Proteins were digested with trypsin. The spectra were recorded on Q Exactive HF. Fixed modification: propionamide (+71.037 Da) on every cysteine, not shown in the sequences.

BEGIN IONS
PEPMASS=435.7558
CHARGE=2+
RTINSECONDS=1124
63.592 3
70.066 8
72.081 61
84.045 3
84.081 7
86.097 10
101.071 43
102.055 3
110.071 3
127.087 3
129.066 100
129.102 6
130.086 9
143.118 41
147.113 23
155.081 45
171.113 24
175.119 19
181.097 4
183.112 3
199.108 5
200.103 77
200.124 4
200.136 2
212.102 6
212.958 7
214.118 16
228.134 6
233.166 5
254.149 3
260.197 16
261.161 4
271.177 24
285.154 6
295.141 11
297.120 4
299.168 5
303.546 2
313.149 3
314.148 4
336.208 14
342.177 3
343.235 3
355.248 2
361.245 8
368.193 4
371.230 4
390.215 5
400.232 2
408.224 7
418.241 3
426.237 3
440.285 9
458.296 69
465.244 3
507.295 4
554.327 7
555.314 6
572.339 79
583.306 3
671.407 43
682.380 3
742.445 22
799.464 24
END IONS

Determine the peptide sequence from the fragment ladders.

The precursor has m/z 435.7558 and charge 2+, which gives a neutral mass of 869.497 Da.

y series | from C-terminus | start H2O + H+ (19.018):
y1 147.113: +128.095 = K
y2 260.197: +113.084 = L/I
y3 361.245: +101.048 = T
y4 458.296: +97.051 = P
y5 572.339: +114.043 = N
y6 671.407: +99.068 = V
y7 742.445: +71.038 = A
y8 799.464: +57.019 = G
Beyond the last y ion, up to the whole peptide (MH+): 71.04 = A

b ions, from the N-terminus, starting at a proton (1.007):
b ion 129.066: +128.059 = possibly Q, or A + G (order not shown)
b ion 200.103: +71.037 = A
b ion 299.168: +99.065 = V

Peptide match AGAVNPTIK; calc. mass 869.497 Da. The masses do not tell L from I, so that choice is not read from the ladders.

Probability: 0.99
Marked peaks:
mz,ion
147.113,y_1
260.197,y_2
361.245,y_3
458.296,y_4
572.339,y_5
671.407,y_6
336.208,y_6^2
742.445,y_7
799.464,y_8
400.232,y_8^2
129.066,b_2
200.103,b_3
299.168,b_4
129.102,y_1-H2O
130.086,y_1-NH3
343.235,y_3-H2O
440.285,y_4-H2O
554.327,y_5-H2O
555.314,y_5-NH3
101.071,a_2
271.177,a_4
143.118,internal AV-CO
171.113,internal AV
181.097,internal PT-H2O
199.108,internal PT
212.102,internal NP
214.118,internal VN
228.134,internal GAV
285.154,internal AVN
295.141,internal NPT-H2O
313.149,internal NPT
342.177,internal GAVN
426.237,internal NPTI
70.066,Imm-P
72.081,Imm-V
84.081,Imm-K-NH3
86.097,Imm-L/I